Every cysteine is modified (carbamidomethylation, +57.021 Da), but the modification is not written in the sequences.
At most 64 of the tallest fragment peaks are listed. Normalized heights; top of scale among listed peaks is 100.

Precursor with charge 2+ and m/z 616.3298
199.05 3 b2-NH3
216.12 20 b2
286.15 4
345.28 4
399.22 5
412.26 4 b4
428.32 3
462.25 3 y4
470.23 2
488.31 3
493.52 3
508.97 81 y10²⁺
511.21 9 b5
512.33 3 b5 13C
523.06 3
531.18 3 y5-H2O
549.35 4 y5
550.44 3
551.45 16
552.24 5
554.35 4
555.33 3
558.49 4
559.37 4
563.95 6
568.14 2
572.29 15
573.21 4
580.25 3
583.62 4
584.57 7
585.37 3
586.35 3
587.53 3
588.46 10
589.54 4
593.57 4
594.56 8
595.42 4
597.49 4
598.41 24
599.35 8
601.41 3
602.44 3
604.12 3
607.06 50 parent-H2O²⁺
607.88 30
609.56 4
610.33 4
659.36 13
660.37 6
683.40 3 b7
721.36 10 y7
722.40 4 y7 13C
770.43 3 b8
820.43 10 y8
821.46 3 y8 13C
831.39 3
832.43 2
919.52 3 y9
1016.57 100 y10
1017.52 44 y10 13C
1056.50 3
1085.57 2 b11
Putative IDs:
1. SQPVVTASDISK: confident
Calculated mass: 1230.6456 Da | Precursor error: -0.4 ppm | Matched intensity: 58% | Backbone bonds with an ion: 7 of 11 | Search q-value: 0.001 | Cleavage: one end was not made by the enzyme | Residues whose order the peaks leave open: S1-Q2, T6-A7, D9-S11

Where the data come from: The sample: run type: standard; material: synthetic tryptic peptide pool. Instrument: Orbitrap Fusion ETD, CID. Expect fragment mass errors of up to 0.5 m/z. Source: synthetic peptides.